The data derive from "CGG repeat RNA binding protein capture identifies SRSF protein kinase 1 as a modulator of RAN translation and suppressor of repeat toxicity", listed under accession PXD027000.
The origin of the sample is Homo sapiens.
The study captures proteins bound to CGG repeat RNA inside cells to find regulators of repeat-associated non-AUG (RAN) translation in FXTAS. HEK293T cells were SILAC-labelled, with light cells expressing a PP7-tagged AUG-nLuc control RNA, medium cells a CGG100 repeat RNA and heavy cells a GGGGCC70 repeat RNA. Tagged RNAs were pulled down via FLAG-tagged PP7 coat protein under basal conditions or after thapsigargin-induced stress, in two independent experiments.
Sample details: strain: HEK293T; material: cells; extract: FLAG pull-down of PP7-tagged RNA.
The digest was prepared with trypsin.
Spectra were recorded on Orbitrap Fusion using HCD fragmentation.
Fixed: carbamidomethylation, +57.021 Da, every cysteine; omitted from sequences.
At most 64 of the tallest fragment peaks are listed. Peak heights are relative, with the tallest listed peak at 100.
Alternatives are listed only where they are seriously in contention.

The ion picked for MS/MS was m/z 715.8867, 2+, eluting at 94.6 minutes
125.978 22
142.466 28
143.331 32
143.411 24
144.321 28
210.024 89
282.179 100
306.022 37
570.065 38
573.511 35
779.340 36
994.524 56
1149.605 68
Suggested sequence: VNGR[Label:13C(6)15N(4)]PLEMIEPR[Label:13C(6)15N(4)]
Reliability: possible
Precursor neutral mass: 1429.759 Da
Annotation:
282.18,y2
994.52,y8
1149.61,b10